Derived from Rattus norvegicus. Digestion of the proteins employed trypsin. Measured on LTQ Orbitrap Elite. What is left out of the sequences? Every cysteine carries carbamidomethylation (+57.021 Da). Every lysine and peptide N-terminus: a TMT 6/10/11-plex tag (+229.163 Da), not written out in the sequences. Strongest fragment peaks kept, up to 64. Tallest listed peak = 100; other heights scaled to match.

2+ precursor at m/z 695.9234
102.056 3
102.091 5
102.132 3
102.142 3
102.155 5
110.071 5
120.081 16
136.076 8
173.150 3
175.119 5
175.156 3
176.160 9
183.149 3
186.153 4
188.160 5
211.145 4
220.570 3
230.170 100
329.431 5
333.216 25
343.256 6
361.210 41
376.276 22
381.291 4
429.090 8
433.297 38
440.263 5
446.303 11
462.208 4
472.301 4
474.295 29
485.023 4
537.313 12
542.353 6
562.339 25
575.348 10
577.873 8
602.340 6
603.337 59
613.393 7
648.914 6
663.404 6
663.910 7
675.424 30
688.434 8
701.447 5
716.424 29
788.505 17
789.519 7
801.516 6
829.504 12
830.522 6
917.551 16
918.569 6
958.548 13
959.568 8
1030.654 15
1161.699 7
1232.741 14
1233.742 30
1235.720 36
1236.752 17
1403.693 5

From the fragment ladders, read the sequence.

The neutral mass is 1389.832 Da for the 2+ precursor at m/z 695.9234.

With water plus a proton (19.018) as the starting point, the y ladder from the C-terminus reads:
y1 376.276: +357.258 = K(+229.16)
y2 433.297: +57.021 = G
y3 562.339: +129.042 = E
y4 675.424: +113.085 = L/I
y5 788.505: +113.081 = L/I
y6 917.551: +129.046 = E
MH+ - last y ion: 473.29 = a gap that could be F + P, or L/I + M, after taking off the terminal +229.16

b series | from N-terminus | start H+ (1.007):
b1 361.210: +360.203 = M with the terminal +229.16
b2 474.295: +113.085 = L/I
b3 603.337: +129.042 = E
b4 716.424: +113.087 = L/I
b5 829.504: +113.080 = L/I
b6 958.548: +129.044 = E
Subtract the last b ion from the whole peptide (MH+, less water): 414.28 = a gap that could be G + K(+229.16)

Peptide: MLEILEGK | calculated mass: 1389.831 Da. Note that the steps do not separate L from I.

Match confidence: 0.99
What each peak is: E immonium = 102.06; intact tag = 230.17; a1 = 333.22; b1 = 361.21; y1 = 376.28; y2 = 433.30; a2 = 446.30; b2 = 474.30; y3 = 562.34; a3 = 575.35; b3 = 603.34; y4 = 675.42; b4 = 716.42; y5 = 788.51; b5 = 829.50; y6 = 917.55; b6 = 958.55